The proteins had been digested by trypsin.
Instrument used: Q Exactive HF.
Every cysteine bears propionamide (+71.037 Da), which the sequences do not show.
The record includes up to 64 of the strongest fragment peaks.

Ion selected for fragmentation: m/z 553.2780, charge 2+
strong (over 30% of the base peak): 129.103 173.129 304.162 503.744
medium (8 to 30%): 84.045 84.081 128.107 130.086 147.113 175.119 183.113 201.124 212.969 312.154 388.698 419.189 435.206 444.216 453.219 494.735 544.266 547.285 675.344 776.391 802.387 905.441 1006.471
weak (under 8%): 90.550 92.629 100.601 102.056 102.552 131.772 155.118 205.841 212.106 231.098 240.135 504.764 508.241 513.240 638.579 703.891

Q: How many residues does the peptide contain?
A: A total of 9 residues.

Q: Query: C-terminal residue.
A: Residue: arginine (R).

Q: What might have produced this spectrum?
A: VTETQKN[+0.9840]ER - 99%

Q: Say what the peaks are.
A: 84.05 (imm(E-H2O)); 84.08 (imm(K-NH3)); 102.06 (imm(E)); 173.13 (a2+); 175.12 (y1+); 183.11 (b2-H2O+); 201.12 (b2+); 231.10 (internal TE); 304.16 (y2+); 312.15 (b3-H2O+); 388.70 (y6++); 419.19 (y3+); 444.22 (y7-H2O++); 453.22 (y7++); 494.74 (y8-H2O++); 503.74 (y8++); 547.29 (y4+); 675.34 (y5+); 776.39 (y6+); 802.39 (b7+); 905.44 (y7+)

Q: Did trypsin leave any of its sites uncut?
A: 1, namely after K6.

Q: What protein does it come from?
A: Radixin (RDX, Q32LP2), residues 515 to 523.